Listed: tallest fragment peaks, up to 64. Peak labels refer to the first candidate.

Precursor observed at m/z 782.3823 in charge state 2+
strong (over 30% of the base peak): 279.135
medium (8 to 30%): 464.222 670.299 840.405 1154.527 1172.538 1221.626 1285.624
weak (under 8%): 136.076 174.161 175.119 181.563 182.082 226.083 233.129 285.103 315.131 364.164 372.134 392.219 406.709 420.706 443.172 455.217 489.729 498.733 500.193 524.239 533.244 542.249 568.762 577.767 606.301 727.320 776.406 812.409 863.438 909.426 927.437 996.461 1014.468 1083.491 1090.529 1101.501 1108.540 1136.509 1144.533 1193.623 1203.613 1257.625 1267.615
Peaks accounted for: {"y1": 182.082, "y2": 279.135, "y3": 392.219, "b2": 285.103, "b3": 372.134, "b4": 443.172, "b5": 500.193, "b6": 670.299, "b7": 727.320, "b7(2+)": 364.164, "b8": 840.405, "b8(2+)": 420.706, "b9": 927.437, "b9(2+)": 464.222, "b10": 1014.468, "b11": 1101.501, "b12": 1172.538, "b13": 1285.624, "b6-CH4SO": 606.301, "b8-CH4SO": 776.406, "b9-CH4SO": 863.438, "b9-H2O": 909.426, "b9-H2O(2+)": 455.217, "b10-H2O": 996.461, "b10-H2O(2+)": 498.733, "b11-H2O": 1083.491, "b11-H2O(2+)": 542.249, "b12-CH4SO": 1108.540, "b12-H2O": 1154.527, "b12-H2O(2+)": 577.767, "b13-CH4SO": 1221.626, "b13-H2O": 1267.615, "a8": 812.409, "a13": 1257.625, "immonium Y": 136.076}
Possible identities:
1) M(+15.99)HSAGK(+42.01)GISSSAIPY	95%
Modified residues: oxidation on M1 and acetylation on K6 | Formula: C67H106N18O23S | Taxon: Saccharomyces cerevisiae | Order not fixed by the main ion series: M1-H2

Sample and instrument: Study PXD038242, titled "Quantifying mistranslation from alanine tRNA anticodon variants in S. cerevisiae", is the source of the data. Species of origin: Saccharomyces cerevisiae. The sample: material: cells; medium: medium lacking leucine and uracil. The protein sample was treated with trypsin for digestion. Fragmentation by HCD; spectra measured on Orbitrap Eclipse.